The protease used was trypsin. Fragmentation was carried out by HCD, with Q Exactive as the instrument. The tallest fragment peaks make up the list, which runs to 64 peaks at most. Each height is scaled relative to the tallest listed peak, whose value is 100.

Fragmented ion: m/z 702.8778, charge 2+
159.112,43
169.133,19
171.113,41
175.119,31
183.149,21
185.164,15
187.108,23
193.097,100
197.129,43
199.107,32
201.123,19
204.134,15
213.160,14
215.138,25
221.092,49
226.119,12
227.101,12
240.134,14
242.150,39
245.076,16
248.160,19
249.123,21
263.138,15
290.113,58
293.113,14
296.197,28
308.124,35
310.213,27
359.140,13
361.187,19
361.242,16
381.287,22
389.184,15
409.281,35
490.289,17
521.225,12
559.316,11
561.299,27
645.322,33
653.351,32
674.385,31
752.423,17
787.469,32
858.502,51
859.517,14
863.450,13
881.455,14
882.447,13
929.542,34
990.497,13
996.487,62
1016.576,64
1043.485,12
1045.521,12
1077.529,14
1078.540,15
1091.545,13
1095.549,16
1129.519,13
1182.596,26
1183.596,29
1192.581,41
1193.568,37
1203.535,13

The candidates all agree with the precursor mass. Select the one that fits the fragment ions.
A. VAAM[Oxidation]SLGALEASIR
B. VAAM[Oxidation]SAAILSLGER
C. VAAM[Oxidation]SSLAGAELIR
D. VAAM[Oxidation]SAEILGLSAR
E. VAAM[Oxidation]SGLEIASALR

Answer: B

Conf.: 99%
Interpreted peaks: 171.113 -> b2; 175.119 -> y1; 242.150 -> b3; 361.187 -> y3; 389.184 -> b4; 561.299 -> y5; 653.351 -> y13++; 674.385 -> y6; 787.469 -> y7; 858.502 -> y8; 929.542 -> y9; 1016.576 -> y10
Likely also present: GYSVDEVYELTK, 2+, precursor 701.84. Ions: 221.092 -> b2; 248.160 -> y2; 308.124 -> b3; 361.242 -> y3; 490.289 -> y4; 752.423 -> y6; 996.487 -> y8; 1182.596 -> y10